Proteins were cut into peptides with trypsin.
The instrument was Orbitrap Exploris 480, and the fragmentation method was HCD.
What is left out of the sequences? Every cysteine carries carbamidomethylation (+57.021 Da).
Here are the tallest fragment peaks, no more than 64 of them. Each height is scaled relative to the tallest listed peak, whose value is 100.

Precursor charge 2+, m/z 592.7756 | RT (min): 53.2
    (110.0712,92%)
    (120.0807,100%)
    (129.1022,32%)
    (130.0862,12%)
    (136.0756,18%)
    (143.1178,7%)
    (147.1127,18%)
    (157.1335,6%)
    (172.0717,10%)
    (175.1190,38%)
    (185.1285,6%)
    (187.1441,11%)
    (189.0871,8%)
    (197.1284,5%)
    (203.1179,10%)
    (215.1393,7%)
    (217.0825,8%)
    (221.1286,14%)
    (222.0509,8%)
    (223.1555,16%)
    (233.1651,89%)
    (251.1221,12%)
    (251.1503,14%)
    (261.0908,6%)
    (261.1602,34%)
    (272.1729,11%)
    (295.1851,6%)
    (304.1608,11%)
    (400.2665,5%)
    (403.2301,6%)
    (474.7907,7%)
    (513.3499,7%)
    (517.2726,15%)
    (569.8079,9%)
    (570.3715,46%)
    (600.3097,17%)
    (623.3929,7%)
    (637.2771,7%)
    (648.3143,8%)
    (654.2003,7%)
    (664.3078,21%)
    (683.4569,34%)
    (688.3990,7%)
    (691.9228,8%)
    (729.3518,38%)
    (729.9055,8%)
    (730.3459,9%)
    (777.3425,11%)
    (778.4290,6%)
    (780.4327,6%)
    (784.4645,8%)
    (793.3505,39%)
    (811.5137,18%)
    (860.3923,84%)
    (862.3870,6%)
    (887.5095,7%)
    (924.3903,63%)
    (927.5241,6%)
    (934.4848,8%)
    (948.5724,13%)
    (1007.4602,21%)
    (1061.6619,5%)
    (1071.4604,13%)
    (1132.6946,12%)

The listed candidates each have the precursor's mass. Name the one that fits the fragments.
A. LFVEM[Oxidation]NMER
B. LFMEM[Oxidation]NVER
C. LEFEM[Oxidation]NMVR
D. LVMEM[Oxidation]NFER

The answer is B, LFMEM[Oxidation]NVER. Matching b and y ions: 5 for A, 9 for B, 2 for C and 3 for D.

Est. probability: 0.99
Ion assignments:
175.1190,y1
304.1608,y2
403.2301,y3
517.2726,y4
664.3078,y5
793.3505,y6
924.3903,y7
1071.4604,y8
261.1602,b2
600.3097,y5-CH4SO
729.3518,y6-CH4SO
860.3923,y7-CH4SO
1007.4602,y8-CH4SO
233.1651,a2
120.0807,immonium F